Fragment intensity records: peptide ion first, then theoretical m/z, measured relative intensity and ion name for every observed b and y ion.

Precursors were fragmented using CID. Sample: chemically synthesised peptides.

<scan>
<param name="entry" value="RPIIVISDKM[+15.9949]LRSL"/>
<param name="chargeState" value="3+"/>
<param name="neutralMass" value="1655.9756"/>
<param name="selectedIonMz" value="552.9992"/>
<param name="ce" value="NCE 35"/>
<mz>480.329 579.398 382.228 635.354 894.541 692.482 488.319 483.258 763.449 750.945 375.235 439.742 511.821 779.514 965.508 539.800 878.476 641.881 719.932 1022.636</mz>
<height>100 90 80 80 80 70 60 50 50 40 30 30 30 30 30 20 20 10 10 10</height>
<label>"b4" "b5" "y6 2+" "y5" "b8" "b6" "y4" "y8 2+" "y6" "y13 2+" "y3" "y7 2+" "b9 2+" "b7" "y8" "y9 2+" "y7" "b11 2+" "b12 2+" "b9"</label>
</scan>

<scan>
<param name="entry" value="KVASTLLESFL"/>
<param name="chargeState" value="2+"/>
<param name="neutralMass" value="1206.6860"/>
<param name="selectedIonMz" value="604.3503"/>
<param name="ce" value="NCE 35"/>
<mz>842.498 713.456 929.530 495.245 1076.599 538.803 279.170 366.202 465.269 487.287 909.493 721.413 386.240 822.461 299.208 980.530 421.753 228.171 357.231</mz>
<height>100 86 61 45 41 40 29 29 20 16 16 14 12 12 10 7 5 2 2</height>
<label>"b8" "b7" "b9" "y4" "b10" "b10 2+" "y2" "y3" "b9 2+" "b5" "y8" "y6" "b4" "y7" "b3" "y9" "b8 2+" "b2" "b7 2+"</label>
</scan>

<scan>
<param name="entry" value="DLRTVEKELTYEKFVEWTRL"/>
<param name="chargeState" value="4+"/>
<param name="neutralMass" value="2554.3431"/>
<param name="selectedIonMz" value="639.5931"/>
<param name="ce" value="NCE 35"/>
<mz>803.441 736.383 575.330 704.373 792.925 714.378 486.267 685.859 857.446 585.336 842.473 776.418 808.757 618.000 950.509 614.665 739.380 542.803 604.327 539.806 389.251 876.962 661.014 528.952 385.219 593.327 674.859 571.966 723.041 229.118 357.693 491.258 756.723 921.493 926.496 971.516 243.637 288.203 421.740 475.758 690.702 724.384 814.113 991.017 1035.549 1078.604 1084.600 293.171 402.224 403.221 1086.073 1207.647</mz>
<height>100 91 78 76 75 57 49 46 46 32 29 28 28 25 24 22 19 18 16 15 13 13 12 9 7 7 7 6 6 4 4 4 4 4 4 4 3 3 3 3 3 3 3 3 3 3 3 1 1 1 1 1</height>
<label>"y6" "y11 2+" "y4" "y5" "y12 2+" "b6" "b4" "y10 2+" "y13 2+" "b5" "b7" "y18 3+" "b19 3+" "b15 3+" "y7" "y14 3+" "b12 2+" "b9 2+" "y9 2+" "y8 2+" "y3" "b14 2+" "b16 3+" "y12 3+" "b3" "b10 2+" "b11 2+" "y13 3+" "b17 3+" "b2" "b6 2+" "y11 3+" "b18 3+" "y14 2+" "b15 2+" "b8" "b4 2+" "y2" "b7 2+" "y7 2+" "y16 3+" "y17 3+" "y19 3+" "b16 2+" "y16 2+" "y8" "b9" "b5 2+" "y6 2+" "y9 3+" "y17 2+" "y9"</label>
</scan>

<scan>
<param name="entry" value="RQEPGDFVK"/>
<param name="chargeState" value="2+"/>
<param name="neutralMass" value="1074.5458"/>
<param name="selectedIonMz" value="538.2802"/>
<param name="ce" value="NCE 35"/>
<mz>683.311 929.448 830.379 393.250 414.210 662.351 415.693 246.181 285.167 508.277 342.159 465.227 568.284 919.452 791.393</mz>
<height>100 70 55 51 34 32 11 7 4 4 2 2 2 2 1</height>
<label>"b6" "b8" "b7" "y3" "b3" "y6" "b7 2+" "y2" "b2" "y4" "b6 2+" "b8 2+" "b5" "y8" "y7"</label>
</scan>

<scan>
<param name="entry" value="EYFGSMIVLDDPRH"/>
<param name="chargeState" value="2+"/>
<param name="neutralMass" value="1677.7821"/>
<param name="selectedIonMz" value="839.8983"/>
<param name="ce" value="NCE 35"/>
<mz>409.231 752.369 851.437 964.521 693.845 639.284 524.258 927.428 1270.566 1095.562 1155.539 548.284 1239.615 715.276 1040.512 620.311 775.377 1523.720 828.360 1182.594 1386.683 293.113 584.235 591.800 762.364</mz>
<height>100 42 36 26 20 17 15 14 12 10 10 9 9 8 8 5 5 5 4 4 3 2 1 1 1</height>
<label>"y3" "y6" "y7" "y8" "y12 2+" "y5" "y4" "b8" "b11" "y9" "b10" "y9 2+" "y11" "b6" "b9" "y11 2+" "y13 2+" "b13" "b7" "y10" "y12" "b2" "b5" "y10 2+" "b13 2+"</label>
</scan>

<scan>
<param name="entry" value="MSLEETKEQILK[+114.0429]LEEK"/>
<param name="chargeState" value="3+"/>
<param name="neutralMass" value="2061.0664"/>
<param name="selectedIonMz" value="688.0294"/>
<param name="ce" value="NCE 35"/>
<mz>922.504 865.962 966.020 801.441 873.504 760.420 518.282 736.920 437.256 595.292 1076.493 893.966 958.488 538.750 1189.577 276.155 986.588 948.434 405.198 461.206 772.903 829.445 651.834 1302.661 219.080 590.249 332.164 622.348 493.798 557.827 819.392 380.714 474.721 691.297 1114.647 1243.689 410.199</mz>
<height>100 95 94 84 81 78 47 46 29 29 25 24 23 20 20 19 19 16 14 14 14 14 12 12 11 10 9 8 6 6 6 4 4 4 4 4 1</height>
<label>"y14 2+" "y13 2+" "y15 2+" "y12 2+" "y6" "y5" "y4" "y11 2+" "y6 2+" "b10 2+" "b9" "b14 2+" "b15 2+" "b9 2+" "b10" "y2" "y7" "b8" "y3" "b4" "b12 2+" "b13 2+" "b11 2+" "b11" "b2" "b5" "b3" "y9 2+" "y7 2+" "y8 2+" "b7" "y5 2+" "b8 2+" "b6" "y8" "y9" "b7 2+"</label>
</scan>

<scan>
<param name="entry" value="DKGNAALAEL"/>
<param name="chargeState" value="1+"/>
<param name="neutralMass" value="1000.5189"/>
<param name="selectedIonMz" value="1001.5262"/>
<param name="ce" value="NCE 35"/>
<mz>870.432 741.389 670.352 886.499 557.268 486.231 758.404 415.194</mz>
<height>100 67 55 26 19 9 4 3</height>
<label>"b9" "b8" "b7" "y9" "b6" "b5" "y8" "b4"</label>
</scan>

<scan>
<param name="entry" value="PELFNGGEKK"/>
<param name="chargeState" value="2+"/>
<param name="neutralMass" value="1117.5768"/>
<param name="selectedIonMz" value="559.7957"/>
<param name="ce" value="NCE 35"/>
<mz>892.489 779.405 227.103 632.336 972.479 844.384 340.187 511.269 275.208 518.293 446.748 487.255 1021.531 601.298 486.743 461.272 658.320 404.250</mz>
<height>100 51 46 30 28 26 24 24 19 18 14 11 10 7 4 2 2 1</height>
<label>"y8" "y7" "b2" "y6" "b9" "b8" "b3" "y9 2+" "y2" "y5" "y8 2+" "b4" "y9" "b5" "b9 2+" "y4" "b6" "y3"</label>
</scan>

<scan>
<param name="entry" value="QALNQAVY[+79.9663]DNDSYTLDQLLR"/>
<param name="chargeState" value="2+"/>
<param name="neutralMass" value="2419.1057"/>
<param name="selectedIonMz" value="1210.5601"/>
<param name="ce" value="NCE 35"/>
<mz>1695.726 858.504 644.373 1452.697 1108.600 1865.832 529.346 1337.670 1794.795 1021.568 1054.470 757.457 1111.012 1223.627 1776.748 725.394 1312.521 1146.531 968.424 997.449 1891.775 401.287 1083.451 1562.616 626.326 555.289 726.852 933.419 427.230 1197.494 1399.553 1663.664 669.338</mz>
<height>100 66 48 45 34 30 28 28 28 22 22 21 18 12 10 9 9 7 6 6 6 5 5 5 4 3 3 3 2 2 2 2 1</height>
<label>"y13" "y7" "y5" "y12" "y9" "y15" "y4" "y11" "y14" "y8" "y17 2+" "y6" "y18 2+" "y10" "b15" "b7" "b11" "y19 2+" "b8" "y16 2+" "b16" "y3" "b9" "b13" "b6" "b5" "y12 2+" "y15 2+" "b4" "b10" "b12" "b14" "y11 2+"</label>
</scan>

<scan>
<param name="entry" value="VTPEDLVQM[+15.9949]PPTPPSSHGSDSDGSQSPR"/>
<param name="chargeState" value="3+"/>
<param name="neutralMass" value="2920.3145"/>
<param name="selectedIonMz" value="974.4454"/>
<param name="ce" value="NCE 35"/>
<mz>946.922 799.346 1020.440 1029.492 1134.003 1248.059 1324.645 746.343 882.457 1361.106 754.398 898.396 1190.545 833.375 948.402 1084.469 542.246 615.261 631.316 655.330 849.869 915.441 943.951 1282.066 1325.582 359.204 658.777</mz>
<height>100 74 38 31 23 15 15 13 13 13 10 10 10 8 8 8 5 5 5 5 5 5 5 5 5 3 3</height>
<label>"y19 2+" "y16 2+" "y20 2+" "b9" "y22 2+" "y24 2+" "b12" "y7" "b8" "y26 2+" "b7" "y18 2+" "y23 2+" "y8" "y9" "y21 2+" "b5" "y12 2+" "y6" "b6" "y17 2+" "b17 2+" "b18 2+" "b25 2+" "b26 2+" "y3" "y13 2+"</label>
</scan>

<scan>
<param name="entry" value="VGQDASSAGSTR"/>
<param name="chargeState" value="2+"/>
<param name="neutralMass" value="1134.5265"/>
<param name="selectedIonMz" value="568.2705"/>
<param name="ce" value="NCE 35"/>
<mz>491.257 665.321 736.358 851.385 578.289 518.736 400.183 490.226 420.220 558.252 285.156 471.220 716.321 363.199 276.167 961.422 426.196 645.284 773.342 1036.465 368.683 860.374 979.444</mz>
<height>100 86 68 63 47 37 32 29 28 23 18 14 13 12 6 6 4 4 4 4 1 1 1</height>
<label>"y5" "y7" "y8" "y9" "y6" "y11 2+" "b4" "y10 2+" "y4" "b6" "b3" "b5" "b8" "y3" "y2" "b11" "y9 2+" "b7" "b9" "y11" "y8 2+" "b10" "y10"</label>
</scan>